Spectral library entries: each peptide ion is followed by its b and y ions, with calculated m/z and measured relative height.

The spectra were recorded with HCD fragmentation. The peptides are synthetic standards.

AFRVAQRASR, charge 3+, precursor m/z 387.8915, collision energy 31
175.119 (76) (y(1)) / 219.113 (19) (b(2)) / 262.151 (15) (y(2)) / 309.178 (9) (y(5)^2) / 333.188 (52) (y(3)) / 344.696 (28) (y(6)^2) / 375.214 (26) (b(3)) / 394.230 (100) (y(7)^2) /
415.243 (17) (b(7)^2) / 474.282 (15) (b(4)) / 494.278 (17) (b(9)^2) / 545.319 (31) (b(5)) / 545.815 (7) (y(9)^2) / 673.378 (13) (b(6))

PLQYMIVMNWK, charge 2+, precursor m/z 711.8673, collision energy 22
147.113 (8) (y(1)) / 211.144 (51) (b(2)) / 333.192 (13) (y(2)) / 339.203 (82) (b(3)) / 447.235 (25) (y(3)) / 502.266 (27) (b(4)) / 578.276 (43) (y(4)) / 606.799 (24) (y(9)^2) /
633.307 (34) (b(5)) / 663.341 (11) (y(10)^2) / 677.344 (53) (y(5)) / 746.391 (34) (b(6)) / 790.428 (50) (y(6)) / 845.459 (26) (b(7)) / 921.469 (56) (y(7)) / 976.499 (15) (b(8)) /
1084.532 (100) (y(8)) / 1090.542 (7) (b(9)) / 1212.590 (95) (y(9)) / 1276.622 (5) (b(10)) / 1325.674 (17) (y(10))

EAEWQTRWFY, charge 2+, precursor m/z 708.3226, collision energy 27
182.081 (44) (y(1)) / 201.087 (32) (b(2)) / 329.150 (48) (y(2)) / 330.130 (41) (b(3)) / 450.722 (1) (y(6)^2) / 451.212 (7) (b(7)^2) / 515.229 (10) (y(3)) / 516.209 (10) (b(4)) /
543.761 (11) (y(7)^2) / 544.251 (16) (b(8)^2) / 608.283 (2) (y(8)^2) / 617.786 (9) (b(9)^2) / 643.801 (1) (y(9)^2) / 644.267 (6) (b(5)) / 671.330 (33) (y(4)) / 745.315 (2) (b(6)) /
772.378 (97) (y(5)) / 900.436 (100) (y(6)) / 901.416 (71) (b(7)) / 1086.516 (78) (y(7)) / 1087.496 (79) (b(8)) / 1215.558 (26) (y(8)) / 1234.564 (18) (b(9)) / 1286.595 (3) (y(9))

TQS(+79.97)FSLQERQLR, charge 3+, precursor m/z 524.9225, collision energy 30
175.119 (10) (y(1)) / 230.114 (39) (b(2)) / 286.685 (4) (y(4)^2) / 351.206 (5) (y(5)^2) / 397.112 (3) (b(3)) / 415.236 (23) (y(6)^2) / 471.778 (25) (y(7)^2) / 515.294 (79) (y(8)^2) /
588.828 (100) (y(9)^2) / 672.327 (64) (y(10)^2)

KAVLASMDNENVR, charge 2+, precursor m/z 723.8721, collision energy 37
175.119 (32) (y(1)) / 200.139 (17) (b(2)) / 299.208 (19) (b(3)) / 388.230 (12) (y(3)) / 412.292 (14) (b(4)) / 483.329 (5) (b(5)) / 517.273 (4) (y(4)) / 631.316 (52) (y(5)) /
746.343 (9) (y(6)) / 877.383 (22) (y(7)) / 964.415 (79) (y(8)) / 1035.452 (100) (y(9)) / 1148.536 (76) (y(10)) / 1247.605 (39) (y(11)) / 1318.642 (21) (y(12))

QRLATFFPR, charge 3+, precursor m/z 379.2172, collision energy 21
136.589 (5) (y(2)^2) / 175.119 (12) (y(1)) / 199.629 (3) (b(3)^2) / 210.124 (11) (y(3)^2) / 235.148 (6) (b(4)^2) / 272.172 (98) (y(2)) / 283.658 (12) (y(4)^2) / 285.167 (4) (b(2)) /
285.672 (8) (b(5)^2) / 334.182 (3) (y(5)^2) / 359.206 (2) (b(6)^2) / 398.251 (11) (b(3)) / 419.240 (100) (y(3)) / 469.288 (38) (b(4)) / 504.293 (3) (y(8)^2) / 566.309 (56) (y(4)) /
570.336 (39) (b(5)) / 667.356 (13) (y(5)) / 717.404 (25) (b(6)) / 738.393 (1) (y(6))

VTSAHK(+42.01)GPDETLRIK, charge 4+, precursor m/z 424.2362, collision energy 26
147.113 (4) (y(1)) / 201.123 (10) (b(2)) / 260.197 (1) (y(2)) / 315.719 (9) (y(5)^2) / 380.240 (9) (y(6)^2) / 416.298 (6) (y(3)) / 445.917 (18) (y(11)^3) / 469.597 (12) (y(12)^3) /
486.280 (8) (y(8)^2) / 498.607 (60) (y(13)^3) / 514.790 (15) (y(9)^2) / 529.382 (15) (y(4)) / 532.290 (100) (y(14)^3) / 599.843 (19) (y(10)^2) / 630.430 (18) (y(5)) / 668.373 (19) (y(11)^2) /
703.891 (14) (y(12)^2) / 747.407 (9) (y(13)^2) / 759.472 (9) (y(6)) / 874.499 (6) (y(7)) / 971.552 (1) (y(8)) / 1028.573 (3) (y(9)) / 1198.679 (1) (y(10))

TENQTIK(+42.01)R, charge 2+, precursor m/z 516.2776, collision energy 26
175.119 (13) (y(1)) / 231.098 (74) (b(2)) / 344.211 (3) (y(5)^2) / 345.140 (13) (b(3)) / 345.224 (35) (y(2)) / 401.233 (38) (y(6)^2) / 458.309 (46) (y(3)) / 465.754 (5) (y(7)^2) /
473.199 (12) (b(4)) / 559.356 (89) (y(4)) / 574.247 (8) (b(5)) / 687.415 (34) (y(5)) / 801.458 (100) (y(6)) / 930.500 (2) (y(7))

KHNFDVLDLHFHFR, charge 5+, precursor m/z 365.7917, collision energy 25
133.584 (1) (b(2)^2) / 175.119 (11) (y(1)) / 190.606 (1) (b(3)^2) / 230.127 (6) (y(3)^2) / 248.463 (11) (y(5)^3) / 264.140 (1) (b(4)^2) / 266.161 (5) (b(2)) / 286.157 (41) (y(6)^3) /
303.661 (14) (y(4)^2) / 321.653 (22) (b(5)^2) / 322.187 (26) (y(2)) / 324.500 (4) (y(7)^3) / 362.194 (11) (y(8)^3) / 371.188 (11) (b(6)^2) / 372.190 (100) (y(5)^2) / 380.204 (4) (b(3)) /
395.217 (2) (y(9)^3) / 428.732 (33) (y(6)^2) / 459.246 (32) (y(3)) / 485.243 (5) (b(8)^2) / 486.246 (69) (y(7)^2) / 527.273 (2) (b(4)) / 542.788 (47) (y(8)^2) / 592.322 (3) (y(9)^2) /
606.315 (46) (y(4)) / 642.299 (12) (b(5)) / 649.836 (2) (y(10)^2) / 741.368 (5) (b(6)) / 743.374 (10) (y(5)) / 856.458 (1) (y(6)) / 971.485 (2) (y(7))

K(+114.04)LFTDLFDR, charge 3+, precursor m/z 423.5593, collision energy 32
175.119 (37) (y(1)) / 219.111 (6) (y(3)^2) / 275.653 (3) (y(4)^2) / 290.146 (31) (y(2)) / 356.229 (23) (b(2)) / 437.214 (100) (y(3)) / 503.298 (25) (b(3)) / 550.298 (39) (y(4)) /
604.345 (3) (b(4)) / 665.325 (31) (y(5)) / 719.372 (18) (b(5)) / 766.373 (20) (y(6)) / 832.456 (2) (b(6)) / 913.441 (3) (y(7))

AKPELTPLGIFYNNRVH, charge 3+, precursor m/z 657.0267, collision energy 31
156.077 (86) (y(1)) / 200.139 (64) (b(2)) / 255.145 (7) (y(2)) / 263.148 (2) (y(4)^2) / 320.170 (4) (y(5)^2) / 369.213 (8) (b(7)^2) / 401.701 (20) (y(6)^2) / 411.246 (11) (y(3)) /
454.266 (4) (b(9)^2) / 475.236 (45) (y(7)^2) / 525.289 (16) (y(4)) / 531.778 (7) (y(8)^2) / 539.319 (3) (b(5)) / 560.288 (15) (y(9)^2) / 616.830 (7) (y(10)^2) / 639.332 (61) (y(5)) /
665.357 (100) (y(11)^2) / 715.881 (42) (y(12)^2) / 772.423 (24) (y(13)^2) / 802.395 (84) (y(6)) / 836.944 (12) (y(14)^2) / 850.503 (3) (b(8)) / 857.967 (4) (b(15)^2) / 885.470 (89) (y(15)^2) /
907.525 (31) (b(9)) / 949.464 (91) (y(7)) / 1020.609 (18) (b(10)) / 1062.548 (11) (y(8)) / 1119.569 (32) (y(9)) / 1167.677 (3) (b(11)) / 1232.653 (7) (y(10)) / 1329.706 (59) (y(11)) /
1430.754 (5) (y(12)) / 1543.838 (2) (y(13))

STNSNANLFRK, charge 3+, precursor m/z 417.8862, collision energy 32
147.113 (25) (y(1)) / 189.087 (71) (b(2)) / 225.645 (4) (y(3)^2) / 282.187 (8) (y(4)^2) / 303.130 (6) (b(3)) / 303.214 (31) (y(2)) / 339.208 (8) (y(5)^2) / 374.727 (28) (y(6)^2) /
390.162 (2) (b(4)) / 431.748 (24) (y(7)^2) / 450.282 (100) (y(3)) / 475.264 (61) (y(8)^2) / 504.205 (2) (b(5)) / 532.286 (52) (y(9)^2) / 563.366 (82) (y(4)) / 582.810 (9) (y(10)^2) /
677.409 (96) (y(5)) / 748.446 (74) (y(6)) / 802.369 (1) (b(8)) / 862.489 (50) (y(7)) / 949.521 (23) (y(8))